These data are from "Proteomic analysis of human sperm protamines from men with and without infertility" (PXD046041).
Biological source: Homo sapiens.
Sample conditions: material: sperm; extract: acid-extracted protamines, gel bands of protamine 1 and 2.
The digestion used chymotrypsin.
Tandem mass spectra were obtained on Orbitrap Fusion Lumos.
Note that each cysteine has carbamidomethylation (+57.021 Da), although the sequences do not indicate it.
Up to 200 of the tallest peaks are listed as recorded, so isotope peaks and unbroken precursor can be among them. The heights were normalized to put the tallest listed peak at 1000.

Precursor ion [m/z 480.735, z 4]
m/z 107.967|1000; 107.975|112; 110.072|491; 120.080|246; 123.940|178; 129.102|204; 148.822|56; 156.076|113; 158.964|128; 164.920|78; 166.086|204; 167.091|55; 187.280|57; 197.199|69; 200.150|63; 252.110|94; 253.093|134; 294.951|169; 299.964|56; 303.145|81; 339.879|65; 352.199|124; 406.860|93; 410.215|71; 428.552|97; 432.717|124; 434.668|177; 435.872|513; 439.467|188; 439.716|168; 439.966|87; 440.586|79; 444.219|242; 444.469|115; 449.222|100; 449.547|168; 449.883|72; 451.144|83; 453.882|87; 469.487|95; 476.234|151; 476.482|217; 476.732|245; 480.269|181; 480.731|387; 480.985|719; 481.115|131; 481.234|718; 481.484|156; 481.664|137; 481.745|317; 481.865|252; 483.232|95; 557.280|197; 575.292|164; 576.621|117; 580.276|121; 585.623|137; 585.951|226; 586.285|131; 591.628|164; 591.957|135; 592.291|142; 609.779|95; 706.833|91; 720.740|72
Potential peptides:
#1 HNKQEGRDHDKSKGHF 99%
Modified residues: none
Formula: C80H122N30O26
Calculated mass: 1918.9147 Da
Intensity explained: 24%
Protein: Semenogelin-1 (SEMG1, P04279)
Position in protein: 108-123
Precursor neutral mass: 1918.911 Da
Residues the ladder does not order: H1-N2, K3-Q4, G6-D8, H9-D10, S12-G14
Matched peaks: 110.072 [imm(H)], 120.080 [imm(F)], 166.086 [y1], 167.091 [y1 iso1], 252.110 [b2], 303.145 [y2], 352.199 [y6^2+], 410.215 [internal-SKGH], 428.552 [y11^3+], 449.222 [b11^3+], 476.234 [parent-H2O^4+], 476.482 [parent-NH3^4+], 476.732 [parent-NH3^4+ iso1], 483.232 [b8^2+], 557.280 [y5-H2O], 575.292 [y5], 585.623 [b15^3+], 706.833 [y12^2+]